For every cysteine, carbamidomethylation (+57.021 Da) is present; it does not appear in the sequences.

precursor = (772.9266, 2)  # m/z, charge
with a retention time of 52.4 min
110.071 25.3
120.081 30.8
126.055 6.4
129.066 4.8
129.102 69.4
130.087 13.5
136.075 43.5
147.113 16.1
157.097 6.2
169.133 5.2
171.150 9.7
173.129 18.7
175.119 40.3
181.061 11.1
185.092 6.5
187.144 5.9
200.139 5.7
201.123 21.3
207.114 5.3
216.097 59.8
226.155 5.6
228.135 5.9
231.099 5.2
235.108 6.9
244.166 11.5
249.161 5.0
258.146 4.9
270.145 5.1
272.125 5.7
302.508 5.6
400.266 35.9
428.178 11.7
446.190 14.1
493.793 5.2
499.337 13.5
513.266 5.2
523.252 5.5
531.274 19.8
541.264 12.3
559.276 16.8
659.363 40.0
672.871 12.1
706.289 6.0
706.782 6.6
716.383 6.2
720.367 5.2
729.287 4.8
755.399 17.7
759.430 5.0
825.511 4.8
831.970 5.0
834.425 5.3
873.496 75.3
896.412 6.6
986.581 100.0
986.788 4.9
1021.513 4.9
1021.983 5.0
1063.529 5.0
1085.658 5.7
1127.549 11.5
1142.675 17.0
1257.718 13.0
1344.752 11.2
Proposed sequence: LSSDGVLTICVPRK (99%)
PTMs: only the fixed ones
Chemical formula: C66H117N19O21S
Error: -0.4 ppm
Bonds covered: 11 of 13
Protein match: SHSP domain-containing protein (100118132, A0A7M7G6A0)
Position in protein: 158-171
Species: Nasonia vitripennis
Measured neutral mass: 1543.839 Da
Order taken from the database: T8-I9, P12-R13
Interpreted peaks: 147.113 y1 +K, 400.266 y3 +PR, 499.337 y4 +V, 659.363 y5 +C, 873.496 y7 +TI, 986.581 y8 +L, 493.793 y8++, 1085.658 y9 +V, 1142.675 y10 +G, 1257.718 y11 +D, 1344.752 y12 +S, 672.871 y12++, 716.383 y13++ +S, 201.123 b2 +LS, 559.276 b6, 129.102 y1-H2O, 130.087 y1-NH3, 270.145 b3-H2O, 541.264 b6-H2O, 755.399 b8-H2O, 173.129 a2, 531.274 a6, 157.097 int(GV), 272.125 int(DGV)

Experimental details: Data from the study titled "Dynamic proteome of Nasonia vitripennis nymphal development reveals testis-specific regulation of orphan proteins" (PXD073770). The sample was sourced from Nasonia vitripennis. The sample was digested using trypsin. The instrument used was Q Exactive HF.